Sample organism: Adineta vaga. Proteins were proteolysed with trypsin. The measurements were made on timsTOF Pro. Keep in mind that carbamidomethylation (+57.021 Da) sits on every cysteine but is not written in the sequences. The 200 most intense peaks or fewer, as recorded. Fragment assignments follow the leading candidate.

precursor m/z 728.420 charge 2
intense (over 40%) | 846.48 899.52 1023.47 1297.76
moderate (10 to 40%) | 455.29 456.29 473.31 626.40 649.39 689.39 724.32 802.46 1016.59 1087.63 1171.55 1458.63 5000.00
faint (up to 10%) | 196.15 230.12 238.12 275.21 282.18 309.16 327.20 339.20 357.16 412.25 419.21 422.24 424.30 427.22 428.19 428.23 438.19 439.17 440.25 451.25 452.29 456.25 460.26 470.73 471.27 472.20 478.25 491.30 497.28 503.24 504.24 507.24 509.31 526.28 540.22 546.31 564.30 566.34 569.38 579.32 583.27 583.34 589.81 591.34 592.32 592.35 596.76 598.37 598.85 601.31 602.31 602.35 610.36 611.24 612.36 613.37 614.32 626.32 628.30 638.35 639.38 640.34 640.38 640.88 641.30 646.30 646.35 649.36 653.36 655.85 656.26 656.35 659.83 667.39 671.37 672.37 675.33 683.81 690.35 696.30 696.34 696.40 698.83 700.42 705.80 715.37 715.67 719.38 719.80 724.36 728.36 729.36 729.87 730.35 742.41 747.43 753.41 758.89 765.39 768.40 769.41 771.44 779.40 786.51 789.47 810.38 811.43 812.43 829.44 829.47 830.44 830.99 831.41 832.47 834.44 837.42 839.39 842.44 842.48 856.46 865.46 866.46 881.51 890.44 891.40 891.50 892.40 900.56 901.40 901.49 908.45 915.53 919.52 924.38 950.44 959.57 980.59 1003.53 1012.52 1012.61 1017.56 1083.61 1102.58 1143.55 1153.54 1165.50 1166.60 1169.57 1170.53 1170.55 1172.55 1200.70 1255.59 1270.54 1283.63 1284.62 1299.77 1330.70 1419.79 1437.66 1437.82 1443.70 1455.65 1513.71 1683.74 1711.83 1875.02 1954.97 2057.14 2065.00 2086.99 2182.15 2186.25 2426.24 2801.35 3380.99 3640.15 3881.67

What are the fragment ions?
238.12 → b3-H2O
282.18 → internal PIA
339.20 → internal PIAG
412.25 → a5
422.24 → b5-H2O
440.25 → b5
452.29 → internal PIAGL
509.31 → internal PIAGLG
569.38 → y5
592.35 → b7-H2O
610.36 → b7
626.40 → y6
639.38 → a8
640.38 → a8+i
649.36 → b8-H2O
649.39 → y13(2+)
667.39 → b8
789.47 → y7
846.48 → y8
959.57 → y9
1016.59 → y10
1087.63 → y11
1200.70 → y12
1297.76 → y13

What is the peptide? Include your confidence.
- GTPIAGLGYGLPIAR (very high, 99%)
Likely interfering peptide: DATEHAVLADFIPISEPTKK (3+, m/z 728.05): y2 275.21, y4 473.31, y5 602.35, y6 689.39, b7 724.32, y7 802.46, y8 899.52, b9 908.45, b10 1023.47, b11 1170.55, b12 1283.63